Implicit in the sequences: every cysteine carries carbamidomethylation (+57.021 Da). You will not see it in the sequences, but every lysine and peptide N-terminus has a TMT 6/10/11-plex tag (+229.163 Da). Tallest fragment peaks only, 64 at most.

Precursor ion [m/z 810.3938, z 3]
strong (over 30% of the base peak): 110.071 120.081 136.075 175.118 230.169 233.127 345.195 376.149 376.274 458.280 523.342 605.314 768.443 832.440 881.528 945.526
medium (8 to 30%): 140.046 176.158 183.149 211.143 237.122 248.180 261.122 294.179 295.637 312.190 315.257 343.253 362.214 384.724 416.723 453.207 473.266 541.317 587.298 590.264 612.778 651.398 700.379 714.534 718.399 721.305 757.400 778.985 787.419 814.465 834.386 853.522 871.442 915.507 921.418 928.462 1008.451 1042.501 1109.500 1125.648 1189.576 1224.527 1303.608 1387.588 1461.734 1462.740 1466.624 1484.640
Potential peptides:
- LDM[+15.9949]LNLPYDTSSIMHYDR	99%
Mods: oxidation on M3 | Formula: C103[13C]4H166N25[15N]O34S2 | Error: -0.4 ppm | Matched intensity: 59% | Backbone bonds with an ion: 16 of 17 | From protein: Metalloendopeptidase (NEMVEDRAFT_v1g91211, A7RRS1) | Neutral mass: 2428.160 Da | Stretches of unproven order: Y16-D17
Peaks accounted for: 175.118 is y1 | 453.207 is y3 | 590.264 is y4 | 295.637 is y4^2+ | 721.305 is y5 | 834.386 is y6 | 921.418 is y7 | 1008.451 is y8 | 1109.500 is y9 | 1224.527 is y10 | 1387.588 is y11 | 1484.640 is y12 | 343.253 is b1 | 458.280 is b2 | 605.314 is b3 | 718.399 is b4 | 832.440 is b5 | 945.526 is b6 | 1466.624 is y12-H2O | 541.317 is b3-CH4SO | 587.298 is b3-H2O | 768.443 is b5-CH4SO | 881.528 is b6-CH4SO | 315.257 is a1 | 183.149 is internal LP-CO | 211.143 is internal LP | 233.127 is internal PY-CO | 261.122 is internal PY | 376.149 is internal PYD | 110.071 is H immonium | 136.075 is Y immonium | 230.169 is intact tag

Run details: Sample from Nematostella vectensis. Recorded for this sample: material: decellularized mesoglea (extracellular matrix). The digesting enzyme was trypsin. Which instrument? Q Exactive.